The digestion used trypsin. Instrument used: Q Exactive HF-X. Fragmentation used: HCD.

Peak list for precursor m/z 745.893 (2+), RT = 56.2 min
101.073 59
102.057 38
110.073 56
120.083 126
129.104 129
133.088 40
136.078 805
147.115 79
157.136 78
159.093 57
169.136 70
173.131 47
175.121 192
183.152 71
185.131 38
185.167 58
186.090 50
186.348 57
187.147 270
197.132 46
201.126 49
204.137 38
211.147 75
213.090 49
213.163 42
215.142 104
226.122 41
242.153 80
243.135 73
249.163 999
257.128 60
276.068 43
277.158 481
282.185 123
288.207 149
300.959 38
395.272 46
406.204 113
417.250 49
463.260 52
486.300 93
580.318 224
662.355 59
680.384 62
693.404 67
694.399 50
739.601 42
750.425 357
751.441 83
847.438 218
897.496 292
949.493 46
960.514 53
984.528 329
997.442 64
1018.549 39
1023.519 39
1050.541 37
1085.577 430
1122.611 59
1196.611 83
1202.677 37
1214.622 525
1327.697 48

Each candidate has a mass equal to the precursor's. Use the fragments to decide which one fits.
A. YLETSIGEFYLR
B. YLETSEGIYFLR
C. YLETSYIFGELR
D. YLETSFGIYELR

Choice D, YLETSFGIYELR. The number of matched b and y ions is 9 for A, 9 for B, 10 for C and 13 for D.

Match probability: 0.99
Marked peaks:
- imm(E), 102.057
- imm(F), 120.083
- imm(Y), 136.078
- y1, 175.121
- int(LE-CO), 215.142
- int(LE), 243.135
- a2, 249.163
- b2, 277.158
- y2, 288.207
- b3, 406.204
- y3, 417.250
- y4, 580.318
- y5, 693.404
- y6, 750.425
- y7, 897.496
- y8, 984.528
- y9, 1085.577
- y10-H2O, 1196.611
- y10, 1214.622
- y11, 1327.697